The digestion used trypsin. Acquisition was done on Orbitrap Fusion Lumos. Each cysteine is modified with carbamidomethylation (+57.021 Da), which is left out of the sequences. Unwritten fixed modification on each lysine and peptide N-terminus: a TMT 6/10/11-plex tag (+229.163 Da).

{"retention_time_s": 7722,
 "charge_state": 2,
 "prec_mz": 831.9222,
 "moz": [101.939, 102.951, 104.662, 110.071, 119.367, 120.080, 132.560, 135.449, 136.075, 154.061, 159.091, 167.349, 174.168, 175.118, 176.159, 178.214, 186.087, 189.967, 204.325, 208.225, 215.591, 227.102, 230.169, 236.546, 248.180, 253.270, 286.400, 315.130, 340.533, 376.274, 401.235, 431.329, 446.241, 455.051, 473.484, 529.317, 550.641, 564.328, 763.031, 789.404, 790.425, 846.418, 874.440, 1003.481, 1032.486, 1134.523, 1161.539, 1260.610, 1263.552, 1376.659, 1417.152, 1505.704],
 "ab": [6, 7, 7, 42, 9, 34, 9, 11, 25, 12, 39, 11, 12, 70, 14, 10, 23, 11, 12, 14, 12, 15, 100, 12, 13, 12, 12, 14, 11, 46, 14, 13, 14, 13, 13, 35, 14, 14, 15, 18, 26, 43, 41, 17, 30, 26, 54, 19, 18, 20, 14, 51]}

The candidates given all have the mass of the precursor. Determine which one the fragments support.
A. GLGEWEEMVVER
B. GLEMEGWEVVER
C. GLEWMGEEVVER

Answer B: GLEMEGWEVVER. The b and y ions that match come to 5 for A, 12 for B and 8 for C.

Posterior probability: 99%
Matched peaks:
159.091	imm. W
175.118	y1
230.169	tag ion
529.317	b3
789.404	b5
846.418	b6
874.440	y7
1003.481	y8
1032.486	b7
1134.523	y9
1161.539	b8
1260.610	b9
1263.552	y10
1376.659	y11